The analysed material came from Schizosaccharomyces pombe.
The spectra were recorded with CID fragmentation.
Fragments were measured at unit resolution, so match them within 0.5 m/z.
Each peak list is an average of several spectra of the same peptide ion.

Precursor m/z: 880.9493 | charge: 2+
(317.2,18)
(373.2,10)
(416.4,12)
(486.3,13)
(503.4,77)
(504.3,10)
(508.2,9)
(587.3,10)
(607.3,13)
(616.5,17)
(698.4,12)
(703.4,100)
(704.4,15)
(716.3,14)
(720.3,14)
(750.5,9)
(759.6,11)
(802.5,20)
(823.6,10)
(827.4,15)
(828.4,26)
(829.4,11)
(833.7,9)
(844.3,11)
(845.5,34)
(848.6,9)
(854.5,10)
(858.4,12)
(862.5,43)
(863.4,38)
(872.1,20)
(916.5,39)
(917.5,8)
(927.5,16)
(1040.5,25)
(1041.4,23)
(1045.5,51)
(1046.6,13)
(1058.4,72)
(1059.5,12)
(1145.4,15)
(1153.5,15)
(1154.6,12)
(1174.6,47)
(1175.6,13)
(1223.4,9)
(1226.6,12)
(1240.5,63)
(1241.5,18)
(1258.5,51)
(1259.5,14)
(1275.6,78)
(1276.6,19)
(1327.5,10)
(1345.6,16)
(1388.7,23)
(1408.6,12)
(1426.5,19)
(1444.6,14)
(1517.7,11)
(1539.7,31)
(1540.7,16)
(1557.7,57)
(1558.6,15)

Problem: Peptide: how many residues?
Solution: The peptide is 16 residues long.

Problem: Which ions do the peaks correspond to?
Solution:
m/z 317.2: y3
m/z 373.2: b3
m/z 486.3: y5-NH3 or b4
m/z 503.4: y5
m/z 504.3: y5 iso1
m/z 587.3: b5
m/z 616.5: y6
m/z 703.4: y7
m/z 704.4: y7 iso1
m/z 716.3: b6
m/z 759.6: y14++
m/z 802.5: y8
m/z 823.6: y15++
m/z 827.4: b7-H2O
m/z 828.4: b7-NH3
m/z 829.4: b7-NH3 iso1
m/z 845.5: b7
m/z 872.1: precursor-H2O++
m/z 916.5: y9
m/z 917.5: y9 iso1
m/z 1040.5: b9-H2O
m/z 1045.5: y10
m/z 1046.6: y10 iso1
m/z 1058.4: b9
m/z 1059.5: b9 iso1
m/z 1145.4: b10
m/z 1174.6: y11
m/z 1175.6: y11 iso1
m/z 1240.5: b11-H2O
m/z 1258.5: b11
m/z 1259.5: b11 iso1
m/z 1275.6: y12
m/z 1276.6: y12 iso1
m/z 1327.5: b12-H2O
m/z 1345.6: b12
m/z 1388.7: y13
m/z 1444.6: b13
m/z 1517.7: y14
m/z 1539.7: b14-H2O
m/z 1557.7: b14
m/z 1558.6: b14 iso1

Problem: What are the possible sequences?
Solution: DQELTEENVSISVIGK 99%

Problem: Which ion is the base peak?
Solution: The identity of the m/z 703.4 peak is y7: the last 7 residues (SISVIGK), charge 1+.

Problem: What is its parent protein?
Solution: Probable proteasome subunit alpha type-6 (SPAC6G10.04c, O14250), residues 202 to 217.

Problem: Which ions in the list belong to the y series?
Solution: y3, y5, y6, y7, y8, y9, y10, y11, y12, y13, y14 and y15.

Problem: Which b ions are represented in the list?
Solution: b3, b5, b6, b7, b9, b10, b11, b12, b13 and b14.